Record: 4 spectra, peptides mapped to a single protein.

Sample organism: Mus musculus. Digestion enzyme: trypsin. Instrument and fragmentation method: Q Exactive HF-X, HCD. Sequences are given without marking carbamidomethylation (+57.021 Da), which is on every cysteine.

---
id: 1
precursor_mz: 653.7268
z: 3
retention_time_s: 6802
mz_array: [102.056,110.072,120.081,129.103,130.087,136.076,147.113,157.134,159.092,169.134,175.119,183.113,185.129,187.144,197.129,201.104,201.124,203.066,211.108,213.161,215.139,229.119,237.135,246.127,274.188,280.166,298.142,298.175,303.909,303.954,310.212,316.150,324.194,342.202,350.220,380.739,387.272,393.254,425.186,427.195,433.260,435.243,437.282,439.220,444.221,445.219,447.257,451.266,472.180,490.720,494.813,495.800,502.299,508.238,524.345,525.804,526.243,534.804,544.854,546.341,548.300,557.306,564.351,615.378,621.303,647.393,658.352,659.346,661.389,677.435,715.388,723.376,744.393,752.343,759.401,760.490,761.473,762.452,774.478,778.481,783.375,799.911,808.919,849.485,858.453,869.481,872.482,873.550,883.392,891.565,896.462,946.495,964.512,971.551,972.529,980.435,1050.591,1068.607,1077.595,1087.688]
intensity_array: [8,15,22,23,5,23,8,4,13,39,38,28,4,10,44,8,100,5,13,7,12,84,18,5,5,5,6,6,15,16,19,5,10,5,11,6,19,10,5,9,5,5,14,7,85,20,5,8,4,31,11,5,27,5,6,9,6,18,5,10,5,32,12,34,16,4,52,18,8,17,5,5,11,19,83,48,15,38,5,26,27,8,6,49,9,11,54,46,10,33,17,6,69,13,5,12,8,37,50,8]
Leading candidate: VHLTILTLPVLTTLPGDR (confidence 99%)
Matched peaks:
y4: 444.22
y7: 759.40
y8: 872.48
y6: 658.35
b8-H2O: 873.55
y1: 175.12
y10: 1068.61
b8: 891.57
y5: 557.31
b7: 778.48
LPV internal: 310.21
b2: 237.14
y10 2+: 534.80
b6: 677.44
immonium H: 110.07
b8-H2O 2+: 437.28
y9: 971.55
b5: 564.35
b3: 350.22
b9 2+: 494.81
b5-H2O: 546.34
y4-NH3: 427.20
y10-H2O 2+: 525.80
y10-H2O: 1050.59
b10: 1087.69
b4: 451.27
b7-H2O 2+: 380.74
b4-H2O: 433.26
Further peaks fit a co-eluting peptide: EVLDSFLDLVR/2 at m/z 653.36, with b2 229.12, y2 274.19, b3 342.20, y3 387.27, y4 502.30, y5 615.38, y6 762.45, y7 849.49, y8 964.51, y9 1077.60

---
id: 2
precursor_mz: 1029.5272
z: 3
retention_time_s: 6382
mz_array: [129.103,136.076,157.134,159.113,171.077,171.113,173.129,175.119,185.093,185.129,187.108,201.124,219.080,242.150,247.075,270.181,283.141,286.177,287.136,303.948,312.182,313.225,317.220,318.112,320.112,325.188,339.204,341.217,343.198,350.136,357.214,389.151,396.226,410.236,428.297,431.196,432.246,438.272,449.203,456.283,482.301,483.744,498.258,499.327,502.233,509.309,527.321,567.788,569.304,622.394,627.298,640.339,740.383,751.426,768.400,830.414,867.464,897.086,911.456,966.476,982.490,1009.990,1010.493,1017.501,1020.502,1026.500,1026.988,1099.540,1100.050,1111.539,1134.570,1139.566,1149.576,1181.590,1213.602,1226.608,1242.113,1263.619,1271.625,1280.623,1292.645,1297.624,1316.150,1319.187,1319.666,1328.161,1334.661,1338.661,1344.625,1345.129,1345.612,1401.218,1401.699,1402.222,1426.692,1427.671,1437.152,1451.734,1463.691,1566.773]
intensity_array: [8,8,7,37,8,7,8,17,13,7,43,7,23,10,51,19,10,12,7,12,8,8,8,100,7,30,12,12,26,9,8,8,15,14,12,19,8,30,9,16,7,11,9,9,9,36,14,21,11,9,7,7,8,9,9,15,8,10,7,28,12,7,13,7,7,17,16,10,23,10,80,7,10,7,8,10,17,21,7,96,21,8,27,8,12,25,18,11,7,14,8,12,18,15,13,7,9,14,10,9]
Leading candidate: SVVGLAPGQLILECSVEAEPAPEIEWHR (confidence 99%)
Matched peaks:
y22 2+: 1280.62
y9: 1134.57
b2: 187.11
a2: 159.11
b6-H2O: 509.31
b5-H2O: 438.27
b4-H2O: 325.19
y7: 966.48
y23 2+: 1316.15
b4: 343.20
y10: 1263.62
y9 2+: 567.79
VGL internal: 270.18
y11: 1334.66
y1: 175.12
b5: 456.28
PGQL internal: 396.23
b6: 527.32
GLAP internal: 339.20
VGLA internal: 341.22
b3: 286.18
y25 2+: 1401.22
y7 2+: 483.74
y12: 1463.69
PGQ internal: 283.14
QL internal: 242.15
a6: 499.33
y3: 498.26
PGQLIL internal: 622.39
y5: 740.38
y2: 312.18
y8-NH3: 1020.50
GL internal: 171.11
LA internal: 185.13
y19 2+: 1139.57
y4: 627.30
y22-H2O 2+: 1271.63
LA-CO internal: 157.13

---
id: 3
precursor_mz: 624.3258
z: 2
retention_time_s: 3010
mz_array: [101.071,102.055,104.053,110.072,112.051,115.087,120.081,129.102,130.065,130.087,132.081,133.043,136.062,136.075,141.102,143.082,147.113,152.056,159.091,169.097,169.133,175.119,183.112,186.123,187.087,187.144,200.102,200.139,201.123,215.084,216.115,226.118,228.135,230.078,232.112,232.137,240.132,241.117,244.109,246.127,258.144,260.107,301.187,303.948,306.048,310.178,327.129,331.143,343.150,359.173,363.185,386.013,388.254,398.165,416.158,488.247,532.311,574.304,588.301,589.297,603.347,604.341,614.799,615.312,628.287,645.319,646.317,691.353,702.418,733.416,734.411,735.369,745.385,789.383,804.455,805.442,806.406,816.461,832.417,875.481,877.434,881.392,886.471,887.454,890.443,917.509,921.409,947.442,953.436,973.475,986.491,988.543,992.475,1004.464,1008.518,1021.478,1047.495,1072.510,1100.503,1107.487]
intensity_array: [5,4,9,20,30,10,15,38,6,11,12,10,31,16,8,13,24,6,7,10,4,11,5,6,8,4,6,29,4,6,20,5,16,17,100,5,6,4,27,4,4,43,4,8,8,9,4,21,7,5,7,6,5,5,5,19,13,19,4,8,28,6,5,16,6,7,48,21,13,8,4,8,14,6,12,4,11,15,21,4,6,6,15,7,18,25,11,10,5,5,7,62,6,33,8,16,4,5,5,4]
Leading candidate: CVATNVAGSAGLK (confidence 99%)
Matched peaks:
a2: 232.11
y11: 988.54
b2: 260.11
y1-H2O: 129.10
y7: 603.35
y10: 917.51
y1: 147.11
b3: 331.14
VAG internal: 228.14
precursor-H2O 2+: 615.31
y9: 816.46
y6: 532.31
y8: 702.42
y1-NH3: 130.09
a1: 133.04
y4: 388.25
y6-NH3 2+: 258.14

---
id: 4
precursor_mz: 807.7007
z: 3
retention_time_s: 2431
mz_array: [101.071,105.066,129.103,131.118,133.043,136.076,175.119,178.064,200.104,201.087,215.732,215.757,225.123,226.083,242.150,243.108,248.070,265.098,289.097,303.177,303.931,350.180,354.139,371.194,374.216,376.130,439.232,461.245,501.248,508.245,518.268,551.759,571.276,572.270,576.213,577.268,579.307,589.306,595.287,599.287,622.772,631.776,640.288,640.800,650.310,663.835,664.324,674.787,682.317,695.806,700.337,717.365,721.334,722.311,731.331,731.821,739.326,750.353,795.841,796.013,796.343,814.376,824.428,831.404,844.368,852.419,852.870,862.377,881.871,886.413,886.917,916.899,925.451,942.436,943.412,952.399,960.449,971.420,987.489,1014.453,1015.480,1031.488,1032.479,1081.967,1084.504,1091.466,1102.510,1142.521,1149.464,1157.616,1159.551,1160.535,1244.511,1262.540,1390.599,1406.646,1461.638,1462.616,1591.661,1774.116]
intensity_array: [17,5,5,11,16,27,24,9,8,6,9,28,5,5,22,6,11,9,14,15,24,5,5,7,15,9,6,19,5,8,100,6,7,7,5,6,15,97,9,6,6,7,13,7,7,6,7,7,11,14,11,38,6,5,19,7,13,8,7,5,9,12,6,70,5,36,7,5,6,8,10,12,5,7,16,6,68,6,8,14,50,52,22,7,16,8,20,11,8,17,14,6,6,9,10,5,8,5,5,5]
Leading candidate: IQESHSGLYSCQAENQAGSAQR (confidence 99%)
Matched peaks:
y5: 518.27
y6: 589.31
y8: 831.40
y9: 960.45
y10: 1031.49
b9: 1015.48
y7: 717.37
b8: 852.42
immonium Y: 136.08
y1: 175.12
b2: 242.15
b10: 1102.51
y4: 461.25
b13 2+: 731.33
immonium Q: 101.07
y9-NH3: 943.41
b10-H2O: 1084.50
immonium C(cam): 133.04
y3: 374.22
y2: 303.18
y11: 1159.55
y10-NH3: 1014.45
b12 2+: 695.81
CQ internal: 289.10
b7: 739.33
y8-NH3: 814.38
b16 2+: 916.90
b6: 682.32
y7-NH3: 700.34
SC internal: 248.07
y11-NH3: 1142.52
b12: 1390.60
b5: 595.29
b11: 1262.54
b14 2+ 13C: 796.34
SCQ internal: 376.13
QA internal: 200.10
a9: 987.49
b9 2+: 508.25
b13: 1461.64
y11-H2O 2+: 571.28
b3: 371.19
y9-H2O: 942.44
y6-NH3: 572.27
y20-NH3 2+: 1081.97
b11 2+: 631.78
b14 2+: 795.84
b15 2+: 852.87
a8: 824.43
AE internal: 201.09
NQ internal: 243.11
b11-H2O 2+: 622.77
b7-H2O: 721.33
b5-H2O: 577.27
b10 2+: 551.76
b17 2+: 952.40
ESH internal: 354.14
b15-NH3 2+: 844.37
b2-NH3: 225.12
y5-NH3: 501.25
b7-NH3: 722.31
y7-H2O 2+: 350.18

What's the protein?
Hemicentin-2 (Hmcn2, A2AJ76).